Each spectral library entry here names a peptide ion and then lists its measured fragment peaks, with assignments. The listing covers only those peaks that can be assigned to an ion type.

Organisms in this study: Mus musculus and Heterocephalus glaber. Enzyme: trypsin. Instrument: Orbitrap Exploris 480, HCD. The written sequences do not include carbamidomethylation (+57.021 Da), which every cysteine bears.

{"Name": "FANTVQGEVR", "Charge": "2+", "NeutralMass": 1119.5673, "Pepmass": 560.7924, "peaks": [[120.0810, 100, "Imm-F"], [175.1200, 20, "y1"], [191.1182, 48, "a2"], [219.1144, 22, "b2"], [274.1888, 15, "y2"], [333.1559, 12, "b3"], [416.1948, 18, "b4-H2O"], [460.2509, 52, "y4"], [571.2836, 18, "y5-NH3"], [588.3099, 88, "y5"], [687.3805, 57, "y6"], [788.4327, 49, "y7"], [902.4630, 87, "y8"], [973.5153, 30, "y9"]]}
Match probability: 99%

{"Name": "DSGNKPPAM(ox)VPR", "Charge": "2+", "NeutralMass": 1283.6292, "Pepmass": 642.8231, "peaks": [[175.0726, 3, "a2"], [185.0558, 2, "b2-H2O"], [203.0670, 5, "b2"], [242.0782, 7, "b3-H2O"], [243.1451, 5, "internal NK"], [255.1456, 2, "y2-NH3"], [260.0848, 3, "b3"], [272.1718, 4, "y2"], [356.1205, 4, "b4-H2O"], [360.2114, 5, "y7-CH4SO++"], [374.1317, 11, "b4"], [392.2128, 14, "y7++"], [456.2620, 7, "y8++"], [484.2145, 3, "b5-H2O"], [485.1988, 10, "b5-NH3"], [502.2292, 2, "b5"], [553.3102, 4, "y11-CH4SO++"], [582.2487, 2, "b6-NH3"], [585.3001, 5, "y11++"], [599.2800, 4, "b6"], [610.8223, 14, "precursor-CH4SO++"], [622.3690, 13, "y6-CH4SO"], [634.3096, 5, "precursor-NH3++"], [686.3686, 14, "y6"], [719.4197, 66, "y7-CH4SO"], [766.3918, 3, "y7-NH3"], [783.4185, 100, "y7"], [911.5095, 4, "y8"]]}
Match probability: 99%